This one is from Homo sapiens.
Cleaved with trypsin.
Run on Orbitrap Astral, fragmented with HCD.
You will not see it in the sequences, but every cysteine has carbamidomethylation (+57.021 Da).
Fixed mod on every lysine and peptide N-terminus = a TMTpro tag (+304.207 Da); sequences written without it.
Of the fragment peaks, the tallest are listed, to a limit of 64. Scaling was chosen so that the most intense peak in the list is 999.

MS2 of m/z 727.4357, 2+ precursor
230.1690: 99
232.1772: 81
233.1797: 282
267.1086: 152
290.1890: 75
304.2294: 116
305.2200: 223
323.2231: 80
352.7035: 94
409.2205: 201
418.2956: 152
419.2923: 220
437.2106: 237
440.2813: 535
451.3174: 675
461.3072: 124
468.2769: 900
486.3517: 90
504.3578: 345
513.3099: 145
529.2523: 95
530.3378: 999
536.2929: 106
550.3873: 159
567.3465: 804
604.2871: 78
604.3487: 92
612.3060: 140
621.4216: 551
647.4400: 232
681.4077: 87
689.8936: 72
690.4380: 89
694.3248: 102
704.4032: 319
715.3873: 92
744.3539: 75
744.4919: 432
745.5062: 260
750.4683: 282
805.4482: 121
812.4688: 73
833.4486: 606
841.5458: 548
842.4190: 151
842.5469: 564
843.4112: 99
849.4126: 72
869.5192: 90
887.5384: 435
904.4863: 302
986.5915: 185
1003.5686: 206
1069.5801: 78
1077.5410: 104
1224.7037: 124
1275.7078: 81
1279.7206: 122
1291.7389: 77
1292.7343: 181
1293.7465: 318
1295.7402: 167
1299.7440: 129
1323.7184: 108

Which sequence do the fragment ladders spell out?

The precursor m/z of 727.4357 at charge 2+ translates to a neutral mass of 1452.857 Da.

y ions in order from the C-terminus, measured from water plus a proton (19.018):
y1 451.3174: +432.2996 = K(+304.21)
y2 550.3873: +99.0699 = V
y3 621.4216: +71.0343 = A
y4 750.4683: +129.0467 = E
y5 887.5384: +137.0701 = H
y6 986.5915: +99.0531 = V
Interval from the last y ion to the full peptide (MH+): 467.27 = Y with the terminal +304.21

The b-ion series, read from the N-terminus, with a start of 1.007 (one proton):
b1 468.2769: +467.2696 = Y with the terminal +304.21
b2 567.3465: +99.0696 = V
b3 704.4032: +137.0567 = H
b4 833.4486: +129.0454 = E
b5 904.4863: +71.0377 = A
Spacing between the final b ion and MH+ minus water: 531.37 = maybe K(+304.21) + V; order not shown

Peptide matched to the spectrum: YVHEAVK, computed mass 1452.859 Da.

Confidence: 99%
Fragment matches: 468.2769 is b1, 567.3465 is b2, 451.3174 is y1, 833.4486 is b4, 621.4216 is y3, 440.2813 is a1, 887.5384 is y5, 704.4032 is b3, 904.4863 is b5, 750.4683 is y4, 437.2106 is internal VHEA, 986.5915 is y6, 550.3873 is y2, 267.1086 is internal HE, 805.4482 is a4, 869.5192 is y5-H2O